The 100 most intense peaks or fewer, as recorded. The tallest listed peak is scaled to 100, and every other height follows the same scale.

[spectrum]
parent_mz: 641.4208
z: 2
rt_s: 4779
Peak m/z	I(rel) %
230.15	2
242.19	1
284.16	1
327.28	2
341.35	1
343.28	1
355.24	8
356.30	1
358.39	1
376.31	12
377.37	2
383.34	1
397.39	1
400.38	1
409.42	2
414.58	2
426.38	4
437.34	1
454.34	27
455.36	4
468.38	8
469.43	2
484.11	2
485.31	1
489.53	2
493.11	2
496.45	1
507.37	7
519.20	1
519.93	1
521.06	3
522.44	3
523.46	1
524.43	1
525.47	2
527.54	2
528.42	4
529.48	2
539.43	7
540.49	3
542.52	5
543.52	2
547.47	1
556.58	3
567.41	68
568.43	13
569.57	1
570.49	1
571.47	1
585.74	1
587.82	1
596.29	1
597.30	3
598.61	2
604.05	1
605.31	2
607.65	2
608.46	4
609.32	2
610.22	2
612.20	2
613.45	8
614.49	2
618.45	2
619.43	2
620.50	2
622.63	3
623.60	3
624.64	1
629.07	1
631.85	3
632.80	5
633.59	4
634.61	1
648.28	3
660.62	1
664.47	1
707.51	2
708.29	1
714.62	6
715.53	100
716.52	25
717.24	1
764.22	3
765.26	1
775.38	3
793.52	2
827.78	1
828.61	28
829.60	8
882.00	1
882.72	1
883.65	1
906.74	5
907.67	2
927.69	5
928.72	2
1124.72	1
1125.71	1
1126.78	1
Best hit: AVALVIPELK[TMT6plex]
Certainty: very high, 99%
Modifications: a TMT 6/10/11-plex tag on K10 | Precursor mass error: -0.0 ppm | Share of listed intensity explained: 67% | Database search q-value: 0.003 | Measured neutral mass: 1280.827 Da | Order taken from the database: A1-V2, P7-E8
Peak assignments: b4 355.24; b4 iso1 356.30; y1 376.31; y1 iso1 377.37; a5 426.38; b5 454.34; b5 iso1 455.36; y2 489.53; y7 2+ 521.06; a6 539.43; y8 2+ 556.58; b6 567.41; b6 iso1 568.43; y4 715.53; y4 iso1 716.52; b8 793.52; y5 828.61; y5 iso1 829.60; b9 906.74; b9 iso1 907.67; y6 927.69; y6 iso1 928.72

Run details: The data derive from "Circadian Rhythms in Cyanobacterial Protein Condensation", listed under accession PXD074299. In terms of species, the sample is from Synechococcus elongatus PCC 7942 = FACHB-805. Sample conditions: strain: PCC 7942; time: dusk; extract: insoluble pellet fraction. Cleavage enzyme: trypsin. Spectra were recorded on Orbitrap Fusion Lumos using CID fragmentation. MS2 resolution: low (0.5 m/z tolerance).